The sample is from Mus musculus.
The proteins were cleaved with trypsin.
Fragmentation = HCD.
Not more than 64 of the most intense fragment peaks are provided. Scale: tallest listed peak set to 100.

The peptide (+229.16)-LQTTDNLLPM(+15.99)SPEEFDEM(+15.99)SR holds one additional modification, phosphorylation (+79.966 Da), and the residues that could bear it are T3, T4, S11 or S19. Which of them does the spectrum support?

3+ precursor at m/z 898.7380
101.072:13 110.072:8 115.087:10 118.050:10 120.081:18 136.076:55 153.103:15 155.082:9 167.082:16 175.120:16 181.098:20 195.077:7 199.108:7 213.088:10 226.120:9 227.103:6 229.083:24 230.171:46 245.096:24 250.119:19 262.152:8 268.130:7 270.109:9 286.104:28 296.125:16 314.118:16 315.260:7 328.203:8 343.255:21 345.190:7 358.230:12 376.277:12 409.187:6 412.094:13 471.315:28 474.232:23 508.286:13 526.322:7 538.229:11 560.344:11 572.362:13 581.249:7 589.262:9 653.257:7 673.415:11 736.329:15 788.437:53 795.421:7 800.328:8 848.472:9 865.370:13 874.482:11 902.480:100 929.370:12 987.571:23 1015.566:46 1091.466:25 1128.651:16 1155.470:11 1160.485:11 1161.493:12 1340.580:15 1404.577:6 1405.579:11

Modified at S11: (+229.16)-LQTTDNLLPM(+15.99)S(+79.97)PEEFDEM(+15.99)SR. Checked against b5 at 788.437, b6 at 902.480 and b7 at 1015.566: S11 fits, no fit for T4. S11 accounts for b5 at 788.437, b6 at 902.480 and b7 at 1015.566, which T3 cannot do. For y4 at 538.229, y7 at 929.370 and y9 at 1155.470, S11 gives a match and placement on S19 gives none.

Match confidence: 99%
Interpreted peaks: y1 +R 175.120, y2 +S 262.152, y3 +M(+15.99) 409.187, y4 +E 538.229, y5 +D 653.257, y6 +F 800.328, y7 +E 929.370, y9 +PE 1155.470, b1 +(+229.16)-L 343.255, b2 +Q 471.315, b3 +T 572.362, b4 +T 673.415, b5 +D 788.437, b6 +N 902.480, b7 +L 1015.566, b8 +L 1128.651, y3-CH4SO 345.190, y4-CH4SO 474.232, y5-CH4SO 589.262, y6-CH4SO 736.329, y7-CH4SO 865.370, y9-CH4SO 1091.466, a1 315.260, a6 874.482, a7 987.571, int. PM(+15.99)S(+79.97) 412.094, Q immonium 101.072, F immonium 120.081, tag ion 230.171